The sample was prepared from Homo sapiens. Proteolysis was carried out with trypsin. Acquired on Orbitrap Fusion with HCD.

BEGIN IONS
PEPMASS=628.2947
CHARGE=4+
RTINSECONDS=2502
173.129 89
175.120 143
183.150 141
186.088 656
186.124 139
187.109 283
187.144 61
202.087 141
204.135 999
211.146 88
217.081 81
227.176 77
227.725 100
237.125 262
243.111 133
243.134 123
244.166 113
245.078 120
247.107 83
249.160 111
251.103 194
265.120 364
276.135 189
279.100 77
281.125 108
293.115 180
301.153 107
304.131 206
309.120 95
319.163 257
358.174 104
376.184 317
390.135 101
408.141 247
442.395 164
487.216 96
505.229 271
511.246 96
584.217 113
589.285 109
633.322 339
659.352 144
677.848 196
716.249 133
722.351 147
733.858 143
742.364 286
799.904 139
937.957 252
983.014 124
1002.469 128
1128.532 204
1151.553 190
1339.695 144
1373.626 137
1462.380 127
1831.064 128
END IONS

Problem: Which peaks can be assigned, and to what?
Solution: 204.135 y2 | 319.163 y3 | 376.184 y4 | 505.229 y5 | 633.322 y6 | 677.848 y12^2+ | 742.364 y13^2+ | 937.957 y16^2+ | 1002.469 y17^2+ | 186.088 b2 | 243.111 b3 | 186.124 y2-H2O | 187.109 y2-NH3 | 301.153 y3-H2O | 358.174 y4-H2O | 487.216 y5-H2O | 733.858 y13-NH3^2+ | 217.081 ED-CO internal | 237.125 TY-CO internal | 243.134 LE internal | 245.078 ED internal | 247.107 TY-H2O internal | 251.103 DY-CO internal | 265.120 TY internal | 279.100 DY internal | 293.115 YE internal | 408.141 YED internal

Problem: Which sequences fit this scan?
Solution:
- GQGTYEDYLEGFRVFDKEGN[+0.9840]GK, confident

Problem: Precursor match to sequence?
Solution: The error is +4.0 ppm, given a calculated m/z of 628.2922.

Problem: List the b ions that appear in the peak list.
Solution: b2 and b3.